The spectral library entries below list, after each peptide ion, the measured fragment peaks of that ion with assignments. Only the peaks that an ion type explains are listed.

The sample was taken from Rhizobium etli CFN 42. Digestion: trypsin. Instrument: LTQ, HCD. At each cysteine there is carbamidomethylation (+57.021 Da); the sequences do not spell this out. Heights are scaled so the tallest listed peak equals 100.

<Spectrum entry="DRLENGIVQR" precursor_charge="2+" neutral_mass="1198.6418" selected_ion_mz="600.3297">
<mz>175.12 255.11 272.14 286.15 303.18 368.19 385.22 402.25 534.31 542.82 572.35 591.33 591.82 685.33 686.40 770.42 798.41 815.44 869.49 897.48 928.53 997.54 1025.54</mz>
<h>40.16 15.13 6.05 10.11 4.83 6.21 5.58 4.77 7.39 100.00 5.88 5.21 29.29 5.01 17.90 4.48 17.90 11.95 5.10 13.43 19.26 4.74 14.18</h>
<annotation>"y_1" "b_2-NH3" "b_2" "y_2-NH3" "y_2" "b_3-NH3" "b_3" "y_3" "y_9-NH3^2" "y_9^2" "y_5" "parent-H2O^2" "parent-NH3^2" "b_6" "y_6" "a_7" "b_7" "y_7" "a_8" "b_8" "y_8" "a_9" "b_9"</annotation>
</Spectrum>
Chance of being right: 0.99

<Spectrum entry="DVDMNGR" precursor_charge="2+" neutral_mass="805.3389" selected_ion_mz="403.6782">
<mz>112.09 158.09 175.12 187.11 215.10 232.14 329.16 346.19 477.23 574.24 575.23 592.25</mz>
<h>3.78 9.58 60.79 100.00 11.85 13.77 5.67 8.39 28.30 3.78 4.10 79.69</h>
<annotation>"immonium R-NH3" "y_1-NH3" "y_1" "a_2" "b_2" "y_2" "y_3-NH3" "y_3" "y_4" "y_5-H2O" "y_5-NH3" "y_5"</annotation>
</Spectrum>
Chance of being right: 0.99

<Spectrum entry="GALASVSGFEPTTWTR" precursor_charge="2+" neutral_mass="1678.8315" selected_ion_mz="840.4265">
<mz>120.08 175.12 214.16 242.15 313.19 382.21 400.22 481.28 761.40 890.44 1037.51 1094.53 1181.56 1280.63 1367.66 1438.71</mz>
<h>7.23 17.81 7.10 19.63 7.78 9.30 5.52 7.06 39.33 16.70 15.95 45.83 100.00 23.44 31.71 8.11</h>
<annotation>"immonium F" "y_1" "a_3" "b_3" "b_4" "b_5-H2O" "b_5" "b_6-H2O" "y_6" "y_7" "y_8" "y_9" "y_10" "y_11" "y_12" "y_13"</annotation>
</Spectrum>
Chance of being right: 0.99